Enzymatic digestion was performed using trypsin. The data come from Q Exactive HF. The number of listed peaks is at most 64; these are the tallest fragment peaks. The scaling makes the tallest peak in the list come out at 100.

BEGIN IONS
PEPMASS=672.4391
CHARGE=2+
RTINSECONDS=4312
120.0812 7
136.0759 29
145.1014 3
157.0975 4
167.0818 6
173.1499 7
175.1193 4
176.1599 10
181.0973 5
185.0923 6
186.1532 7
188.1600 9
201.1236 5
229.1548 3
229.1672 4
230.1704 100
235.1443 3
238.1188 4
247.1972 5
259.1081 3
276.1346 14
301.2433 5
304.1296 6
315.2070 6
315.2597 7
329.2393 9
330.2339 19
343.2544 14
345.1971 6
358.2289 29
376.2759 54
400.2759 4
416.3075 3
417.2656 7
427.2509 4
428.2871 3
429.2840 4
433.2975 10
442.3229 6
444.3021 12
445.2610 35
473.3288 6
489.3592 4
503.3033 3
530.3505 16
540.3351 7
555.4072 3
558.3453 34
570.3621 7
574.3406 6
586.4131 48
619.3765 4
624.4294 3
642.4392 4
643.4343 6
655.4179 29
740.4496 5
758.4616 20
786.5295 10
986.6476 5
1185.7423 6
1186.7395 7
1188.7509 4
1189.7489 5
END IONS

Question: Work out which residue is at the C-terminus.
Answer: It is lysine (K).

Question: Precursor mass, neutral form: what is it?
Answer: Mass (neutral) 1342.864 Da, computed as (m/z − 1.00728) × 2.

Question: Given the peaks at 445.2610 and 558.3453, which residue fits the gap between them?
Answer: A residue mass of 113.0841, that of leucine or isoleucine (L/I), matches the observed gap of 113.0843.

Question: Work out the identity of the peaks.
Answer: 376.2759 y1 +K(+229.16) | 489.3592 y2 +L | 586.4131 y3 +P | 786.5295 y5 +LS | 986.6476 y7 +SL | 358.2289 b1 +(+229.16)-Q | 445.2610 b2 +S | 558.3453 b3 +L | 758.4616 b5 +LS | 427.2509 b2-H2O | 540.3351 b3-H2O | 740.4496 b5-H2O | 330.2339 a1 | 417.2656 a2 | 530.3505 a3 | 157.0975 internal-SP-CO | 167.0818 internal-SP-H2O | 185.0923 internal-SP | 201.1236 internal-SL | 230.1704 tag ion

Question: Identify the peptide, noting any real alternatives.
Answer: (+229.16)-QSLLSPLK(+229.16)
Reliability: 99%

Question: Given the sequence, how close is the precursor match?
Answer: The calculated m/z equals 672.4368; accordingly, the error equals +3.5 ppm.